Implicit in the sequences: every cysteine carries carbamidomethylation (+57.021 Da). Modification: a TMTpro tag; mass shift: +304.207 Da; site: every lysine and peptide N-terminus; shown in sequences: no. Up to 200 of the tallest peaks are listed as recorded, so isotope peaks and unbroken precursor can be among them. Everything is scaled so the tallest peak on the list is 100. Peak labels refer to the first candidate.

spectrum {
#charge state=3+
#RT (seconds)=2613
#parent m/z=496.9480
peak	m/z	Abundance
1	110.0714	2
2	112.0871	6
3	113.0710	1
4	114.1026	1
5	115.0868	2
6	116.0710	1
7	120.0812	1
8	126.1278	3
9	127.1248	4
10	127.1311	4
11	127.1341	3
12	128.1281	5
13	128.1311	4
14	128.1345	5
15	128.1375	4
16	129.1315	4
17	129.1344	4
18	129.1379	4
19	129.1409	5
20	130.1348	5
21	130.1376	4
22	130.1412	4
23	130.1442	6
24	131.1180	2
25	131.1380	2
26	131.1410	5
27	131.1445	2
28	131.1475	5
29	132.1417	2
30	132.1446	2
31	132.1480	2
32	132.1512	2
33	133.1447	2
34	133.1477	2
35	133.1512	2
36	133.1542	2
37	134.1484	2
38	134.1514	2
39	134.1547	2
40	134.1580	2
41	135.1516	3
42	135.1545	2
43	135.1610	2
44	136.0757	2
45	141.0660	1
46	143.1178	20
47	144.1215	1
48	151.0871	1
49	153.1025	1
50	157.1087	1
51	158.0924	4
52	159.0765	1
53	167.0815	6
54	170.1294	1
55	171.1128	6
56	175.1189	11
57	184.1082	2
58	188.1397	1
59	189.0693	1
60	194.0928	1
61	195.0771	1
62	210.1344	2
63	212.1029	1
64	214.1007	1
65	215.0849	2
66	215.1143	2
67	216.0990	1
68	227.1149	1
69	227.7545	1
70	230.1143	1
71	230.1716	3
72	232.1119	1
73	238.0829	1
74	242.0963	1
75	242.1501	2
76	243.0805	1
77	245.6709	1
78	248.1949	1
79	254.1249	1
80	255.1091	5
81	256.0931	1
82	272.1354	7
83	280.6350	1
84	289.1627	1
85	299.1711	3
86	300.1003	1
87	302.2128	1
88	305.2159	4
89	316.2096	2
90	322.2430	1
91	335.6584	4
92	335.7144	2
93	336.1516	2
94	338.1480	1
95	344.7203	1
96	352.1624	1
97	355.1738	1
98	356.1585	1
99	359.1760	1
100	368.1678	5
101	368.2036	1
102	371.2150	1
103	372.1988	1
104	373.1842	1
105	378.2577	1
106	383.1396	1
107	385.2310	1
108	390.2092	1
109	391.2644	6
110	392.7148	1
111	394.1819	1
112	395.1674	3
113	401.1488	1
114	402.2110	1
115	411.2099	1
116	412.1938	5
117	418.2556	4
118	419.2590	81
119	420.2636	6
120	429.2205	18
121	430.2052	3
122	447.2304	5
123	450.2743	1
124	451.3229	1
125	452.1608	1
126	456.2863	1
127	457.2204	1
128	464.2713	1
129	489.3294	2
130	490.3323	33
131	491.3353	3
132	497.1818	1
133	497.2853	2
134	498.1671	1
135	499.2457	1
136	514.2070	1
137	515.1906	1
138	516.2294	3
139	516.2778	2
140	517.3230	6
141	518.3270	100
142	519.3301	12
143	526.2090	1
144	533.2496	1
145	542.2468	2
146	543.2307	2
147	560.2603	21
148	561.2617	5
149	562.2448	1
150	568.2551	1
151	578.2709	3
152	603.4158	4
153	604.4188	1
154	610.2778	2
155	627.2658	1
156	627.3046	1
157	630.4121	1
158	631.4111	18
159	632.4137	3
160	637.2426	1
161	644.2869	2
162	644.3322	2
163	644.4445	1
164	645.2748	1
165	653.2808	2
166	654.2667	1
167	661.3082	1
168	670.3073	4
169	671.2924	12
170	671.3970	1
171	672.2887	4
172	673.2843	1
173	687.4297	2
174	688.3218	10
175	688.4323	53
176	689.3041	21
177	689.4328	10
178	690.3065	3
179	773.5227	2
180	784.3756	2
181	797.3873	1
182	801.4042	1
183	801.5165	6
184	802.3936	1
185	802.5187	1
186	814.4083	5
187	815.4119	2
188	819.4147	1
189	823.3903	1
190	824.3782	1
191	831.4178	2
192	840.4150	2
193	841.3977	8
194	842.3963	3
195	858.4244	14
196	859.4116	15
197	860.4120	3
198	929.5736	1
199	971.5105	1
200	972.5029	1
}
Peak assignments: 112.0871 = Imm-R-NH3, 113.0710 = internal GT[-18.0106]-CO, 126.1278 = reporter, 127.1248 = reporter, 127.1311 = reporter, 127.1341 = reporter, 128.1281 = reporter, 128.1311 = reporter, 128.1345 = reporter, 128.1375 = reporter, 129.1315 = reporter, 129.1344 = reporter, 129.1379 = reporter, 129.1409 = reporter, 130.1348 = reporter, 130.1376 = reporter, 130.1412 = reporter, 130.1442 = reporter, 131.1380 = reporter, 131.1410 = reporter, 131.1445 = reporter, 131.1475 = reporter, 132.1417 = reporter, 132.1446 = reporter, 132.1480 = reporter, 132.1512 = reporter, 133.1447 = reporter, 133.1477 = reporter, 133.1512 = reporter, 133.1542 = reporter, 134.1484 = reporter, 134.1514 = reporter, 134.1547 = reporter, 134.1580 = reporter, 135.1516 = reporter, 135.1545 = reporter, 135.1610 = reporter, 141.0660 = internal GT[-18.0106], 143.1178 = internal IG-CO, 144.1215 = internal IG-CO M+1, 157.1087 = y1-H2O, 158.0924 = y1-NH3, 171.1128 = internal IG, 175.1189 = y1, 189.0693 = internal MG, 215.1143 = y4++, 242.1501 = internal LQ, 255.1091 = internal GT[-18.0106]N, 272.1354 = y2-NH3, 280.6350 = y5++, 289.1627 = y2, 299.1711 = internal GLQ, 305.2159 = intact tag, 335.6584 = y6-H2O++, 336.1516 = y6-NH3++, 355.1738 = y3-NH3, 372.1988 = y3, 391.2644 = a1, 411.2099 = y4-H2O, 412.1938 = y4-NH3, 419.2590 = b1, 420.2636 = b1 M+1, 429.2205 = y4, 490.3323 = a2, 491.3353 = a2 M+1, 518.3270 = b2, 519.3301 = b2 M+1, 542.2468 = y5-H2O, 543.2307 = y5-NH3, 560.2603 = y5, 561.2617 = y5 M+1, 603.4158 = a3, 604.4188 = a3 M+1, 631.4111 = b3, 632.4137 = b3 M+1, 670.3073 = y6-H2O, 671.2924 = y6-NH3, 688.3218 = y6, 688.4323 = b4, 689.4328 = b4 M+1, 773.5227 = a5, 784.3756 = y7-NH3, 801.4042 = y7, 801.5165 = b5, 802.5187 = b5 M+1, 840.4150 = y8-H2O, 841.3977 = y8-NH3, 842.3963 = y8-NH3 M+1, 858.4244 = y8, 929.5736 = b6, 971.5105 = y9
Rank 1: NVIGLQMGT[-18.0106]NR - good, 90%
PTMs: dehydration on T9
Precursor error: +1.2 ppm
Intensity explained: 77%
Backbone bonds with an ion: 10 of 10
From protein: Transgelin-2 (TAGLN2, P37802)
Observed mass: 1487.822 Da
Order taken from the database: none

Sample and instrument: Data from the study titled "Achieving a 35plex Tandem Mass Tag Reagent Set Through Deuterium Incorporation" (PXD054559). In terms of species, the sample is from Homo sapiens. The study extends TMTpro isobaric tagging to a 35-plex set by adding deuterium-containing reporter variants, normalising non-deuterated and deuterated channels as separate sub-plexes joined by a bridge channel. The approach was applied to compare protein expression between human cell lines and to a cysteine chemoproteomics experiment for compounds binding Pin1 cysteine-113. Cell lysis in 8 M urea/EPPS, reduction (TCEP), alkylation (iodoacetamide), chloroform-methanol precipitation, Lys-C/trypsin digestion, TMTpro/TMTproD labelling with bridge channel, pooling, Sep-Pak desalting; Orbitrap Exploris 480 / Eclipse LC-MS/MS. Sample conditions: material: cells. The protease here was trypsin. The method of fragmentation was HCD.